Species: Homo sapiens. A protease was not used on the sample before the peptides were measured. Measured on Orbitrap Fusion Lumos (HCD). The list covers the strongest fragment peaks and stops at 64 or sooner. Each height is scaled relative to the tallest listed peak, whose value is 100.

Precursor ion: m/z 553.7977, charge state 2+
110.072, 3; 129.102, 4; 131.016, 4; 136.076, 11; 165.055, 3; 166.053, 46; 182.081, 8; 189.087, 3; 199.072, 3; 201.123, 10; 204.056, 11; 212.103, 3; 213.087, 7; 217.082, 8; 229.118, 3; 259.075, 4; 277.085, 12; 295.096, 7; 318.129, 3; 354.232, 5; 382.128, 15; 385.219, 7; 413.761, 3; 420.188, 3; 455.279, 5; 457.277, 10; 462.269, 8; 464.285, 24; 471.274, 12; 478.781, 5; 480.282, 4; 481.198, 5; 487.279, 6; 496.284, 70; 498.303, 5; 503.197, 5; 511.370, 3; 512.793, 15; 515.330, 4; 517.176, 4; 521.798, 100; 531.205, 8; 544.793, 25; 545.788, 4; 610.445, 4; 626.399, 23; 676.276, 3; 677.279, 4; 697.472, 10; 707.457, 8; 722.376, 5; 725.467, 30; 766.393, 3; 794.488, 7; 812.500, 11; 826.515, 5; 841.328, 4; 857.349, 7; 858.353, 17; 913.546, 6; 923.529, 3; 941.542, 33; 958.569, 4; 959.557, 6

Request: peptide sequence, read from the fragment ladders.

Precursor: m/z 553.7977; charge: 2+; neutral mass: 1105.581 Da.

y series | from C-terminus | start H2O + H+ (19.018):
y1 166.053: +147.035 = M(+15.99)
y2 295.096: +129.043 = E
y3 382.128: +87.032 = S
y4 481.198: +99.070 = V
y6 722.376: +241.178 = a gap that may be K + L/I (this step gives no order)
Whole peptide (MH+) minus the last y ion: 384.21 = an open gap

The b series goes from the N-terminus, and its starting value is a proton (1.007):
b2 229.118: +228.111 = a gap that may be D + L/I, or E + V, or M + P (this step gives no order)
b3 385.219: +156.101 = R
b4 498.303: +113.084 = L/I
b5 626.399: +128.096 = K
b6 725.467: +99.068 = V
b7 812.500: +87.033 = S
b8 941.542: +129.042 = E
The last b ion falls 147.04 short of MH+ minus water, which corresponds to M(+15.99)

These singly charged ions give only part of the sequence: <228.111>RLKVSEM[Oxidation]. Mass does not tell L from I, so L stands for either.

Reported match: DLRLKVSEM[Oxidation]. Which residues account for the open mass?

DL accounts for the 228.111 gap (calc. 228.111).
The whole peptide comes to 1105.580 Da, against 1105.581 measured.

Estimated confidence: 99%
Ion assignments: 166.053 (y1+), 295.096 (y2+), 382.128 (y3+), 481.198 (y4+), 722.376 (y6+), 496.284 (y8++), 229.118 (b2+), 385.219 (b3+), 498.303 (b4+), 626.399 (b5+), 725.467 (b6+), 812.500 (b7+), 941.542 (b8+), 471.274 (b8++), 277.085 (y2-H2O+), 318.129 (y3-CH4SO+), 464.285 (y8-CH4SO++), 487.279 (y8-H2O++), 707.457 (b6-H2O+), 354.232 (b6-H2O++), 794.488 (b7-H2O+), 923.529 (b8-H2O+), 462.269 (b8-H2O++), 201.123 (a2+), 697.472 (a6+), 913.546 (a8+), 521.798 (parent-CH4SO++), 544.793 (parent-H2O++), 189.087 (int SE-CO), 199.072 (int SE-H2O), 217.082 (int SE), 511.370 (int LRLK)